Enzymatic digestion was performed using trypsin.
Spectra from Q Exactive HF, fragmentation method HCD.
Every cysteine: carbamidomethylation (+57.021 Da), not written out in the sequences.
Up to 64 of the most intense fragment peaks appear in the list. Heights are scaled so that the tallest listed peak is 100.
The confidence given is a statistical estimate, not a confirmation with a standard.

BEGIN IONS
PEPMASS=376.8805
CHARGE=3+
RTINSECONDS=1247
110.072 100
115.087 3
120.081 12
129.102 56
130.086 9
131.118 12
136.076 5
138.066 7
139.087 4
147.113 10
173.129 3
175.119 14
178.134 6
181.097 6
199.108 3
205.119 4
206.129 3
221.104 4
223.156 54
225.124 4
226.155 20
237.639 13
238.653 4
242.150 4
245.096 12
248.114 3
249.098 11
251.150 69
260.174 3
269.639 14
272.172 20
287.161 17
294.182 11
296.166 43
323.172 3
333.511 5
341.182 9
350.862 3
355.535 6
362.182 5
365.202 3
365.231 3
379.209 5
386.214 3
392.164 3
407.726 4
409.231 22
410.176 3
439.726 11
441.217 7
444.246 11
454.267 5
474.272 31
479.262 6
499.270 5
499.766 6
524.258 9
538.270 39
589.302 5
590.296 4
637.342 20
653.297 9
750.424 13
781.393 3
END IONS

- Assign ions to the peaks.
  y1 +R (175.119), y2 +P (272.172), y3 +H (409.231), y3++ (205.119), y4 +D (524.258), y5 +L (637.342), y6 +L (750.424), y7++ +H (444.246), b2 +LQ (242.150), b3 +H (379.209), y8-H2O++ (499.270), y8-NH3++ (499.766), b2-NH3 (225.124), b3-NH3 (362.182), int. HLLD (479.262), imm(H) (110.072)

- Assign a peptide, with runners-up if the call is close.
  LQHLLDHPR
Conf.: 99%
Also possible: n/a
Probable co-eluting peptide: HLPKDPM[Oxidation]FK (3+), giving y1 (147.113), b2 (251.150), y2 (294.182), y3 (441.217), y4 (538.270), y5 (653.297), y6 (781.393)